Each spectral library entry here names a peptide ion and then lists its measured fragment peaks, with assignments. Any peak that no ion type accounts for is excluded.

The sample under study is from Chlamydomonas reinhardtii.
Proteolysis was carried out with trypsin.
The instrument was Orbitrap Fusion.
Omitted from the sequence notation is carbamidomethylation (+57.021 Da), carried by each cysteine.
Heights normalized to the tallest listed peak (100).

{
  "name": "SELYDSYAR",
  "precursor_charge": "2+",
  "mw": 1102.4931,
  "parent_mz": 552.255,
  "productMz": [84.045,86.097,102.055,136.075,175.118,189.086,217.081,496.251,611.275,774.341,887.422],
  "RelativeIntensity": [11,100,10,40,46,64,99,52,48,70,64],
  "assignment": ["Imm-E-18","Imm-L/I","Imm-E","Imm-Y","y1","a2","b2","y4","y5","y6","y7"]
}
Probability: 99%

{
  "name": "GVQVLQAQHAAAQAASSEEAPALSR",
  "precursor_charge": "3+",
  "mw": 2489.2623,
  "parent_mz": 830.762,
  "productMz": [262.150,285.156,384.219,543.325,614.361,743.407,872.444,959.481,1046.502,1117.538,1174.623,1188.597],
  "RelativeIntensity": [22,44,32,100,45,77,68,75,86,83,27,26],
  "assignment": ["y2","b3","b4","y5","y6","y7","y8","y9","y10","y11","b12","y12"]
}
Probability: 99%